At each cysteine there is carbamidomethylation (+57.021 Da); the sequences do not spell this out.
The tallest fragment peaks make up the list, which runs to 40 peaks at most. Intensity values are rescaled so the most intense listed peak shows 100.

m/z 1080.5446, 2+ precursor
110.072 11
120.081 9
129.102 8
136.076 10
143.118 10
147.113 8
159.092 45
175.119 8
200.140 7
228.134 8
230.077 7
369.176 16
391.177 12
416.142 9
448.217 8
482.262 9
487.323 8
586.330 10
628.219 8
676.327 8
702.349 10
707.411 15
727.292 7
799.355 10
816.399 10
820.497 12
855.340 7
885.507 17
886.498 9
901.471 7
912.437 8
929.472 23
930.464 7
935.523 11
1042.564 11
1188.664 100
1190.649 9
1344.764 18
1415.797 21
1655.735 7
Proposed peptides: not identified
Observed mass: 2159.075 Da

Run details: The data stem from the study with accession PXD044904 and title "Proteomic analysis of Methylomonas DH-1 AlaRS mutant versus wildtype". This sample is of Methylomonas sp. origin. Experimental condition: strain: DH-1; material: cells; medium: nitrate mineral salts medium with 20% methane. enzyme=trypsin. Instrument: Q Exactive Plus, HCD.